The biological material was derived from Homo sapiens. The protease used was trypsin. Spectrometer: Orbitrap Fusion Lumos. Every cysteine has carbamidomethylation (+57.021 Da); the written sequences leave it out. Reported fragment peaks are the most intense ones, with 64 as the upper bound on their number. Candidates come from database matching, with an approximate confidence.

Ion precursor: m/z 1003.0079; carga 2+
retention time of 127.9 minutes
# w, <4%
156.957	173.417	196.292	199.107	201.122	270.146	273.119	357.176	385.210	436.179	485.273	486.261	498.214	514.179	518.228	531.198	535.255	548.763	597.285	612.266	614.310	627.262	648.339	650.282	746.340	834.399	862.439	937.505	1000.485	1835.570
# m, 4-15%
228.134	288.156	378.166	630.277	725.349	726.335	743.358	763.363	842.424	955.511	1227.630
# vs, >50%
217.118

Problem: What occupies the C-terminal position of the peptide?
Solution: Threonine, symbol T.

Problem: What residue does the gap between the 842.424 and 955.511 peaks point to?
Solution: Here the gap is 113.087, a match for leucine or isoleucine (L/I) with its residue mass of 113.084.

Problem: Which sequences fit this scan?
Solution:
  VQETGDIVISNAYVDLAPT | 0.99

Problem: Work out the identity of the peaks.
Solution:
217.12: y2
288.16: y3
228.13: b2
357.18: b3
630.28: b6
743.36: b7
842.42: b8
955.51: b9
1227.63: b12
199.11: y2-H2O
270.15: y3-H2O
498.21: b5-NH3
612.27: b6-H2O
725.35: b7-H2O
726.34: b7-NH3
937.51: b9-H2O
201.12: int IS
273.12: int SNA
378.17: int YVD
385.21: int GDIV

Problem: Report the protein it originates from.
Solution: Peroxisomal multifunctional enzyme type 2 (HSD17B4, P51659), residues 590 to 608.

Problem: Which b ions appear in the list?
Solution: b2, b3, b6, b7, b8, b9 and b12.